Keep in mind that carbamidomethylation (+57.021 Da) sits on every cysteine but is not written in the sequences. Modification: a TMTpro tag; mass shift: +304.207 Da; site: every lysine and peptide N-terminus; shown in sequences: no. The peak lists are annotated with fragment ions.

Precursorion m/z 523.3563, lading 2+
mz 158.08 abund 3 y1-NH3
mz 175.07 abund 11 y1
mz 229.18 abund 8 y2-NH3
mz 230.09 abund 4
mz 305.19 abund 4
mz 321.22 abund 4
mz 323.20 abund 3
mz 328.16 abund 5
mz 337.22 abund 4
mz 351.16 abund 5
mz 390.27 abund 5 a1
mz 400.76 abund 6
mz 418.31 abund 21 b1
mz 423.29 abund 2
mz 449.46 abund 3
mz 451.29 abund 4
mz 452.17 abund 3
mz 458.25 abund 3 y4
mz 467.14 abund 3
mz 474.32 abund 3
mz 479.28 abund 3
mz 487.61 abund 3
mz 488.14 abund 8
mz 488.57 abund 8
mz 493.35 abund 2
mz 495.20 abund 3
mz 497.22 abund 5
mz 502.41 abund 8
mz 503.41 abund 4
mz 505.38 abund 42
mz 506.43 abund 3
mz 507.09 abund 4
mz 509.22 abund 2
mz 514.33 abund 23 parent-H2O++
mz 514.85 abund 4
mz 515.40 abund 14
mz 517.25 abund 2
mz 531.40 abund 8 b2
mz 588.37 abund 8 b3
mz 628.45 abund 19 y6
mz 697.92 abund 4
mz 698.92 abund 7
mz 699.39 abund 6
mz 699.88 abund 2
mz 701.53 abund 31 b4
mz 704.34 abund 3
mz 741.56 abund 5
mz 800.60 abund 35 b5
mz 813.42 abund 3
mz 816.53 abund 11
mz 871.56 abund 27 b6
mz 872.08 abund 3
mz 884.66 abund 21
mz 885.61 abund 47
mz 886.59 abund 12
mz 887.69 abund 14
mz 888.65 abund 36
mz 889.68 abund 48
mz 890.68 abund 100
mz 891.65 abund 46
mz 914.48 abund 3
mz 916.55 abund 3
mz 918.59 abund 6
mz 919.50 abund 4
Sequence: LIGLVAR (0.99)
Formula: C42[13C]7H89N11[15N]2O11
Order not shown by the fragments: none

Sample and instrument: Source species: Streptomyces formicae. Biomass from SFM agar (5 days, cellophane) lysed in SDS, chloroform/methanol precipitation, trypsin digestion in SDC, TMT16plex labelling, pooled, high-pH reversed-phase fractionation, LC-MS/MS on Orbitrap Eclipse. Sample conditions: material: whole-cell biomass; medium: SFM agar; time: 5 days growth. Digestion of the proteins employed trypsin. Spectra from Orbitrap Eclipse, fragmentation method CID. MS2 resolution: low (0.5 m/z tolerance).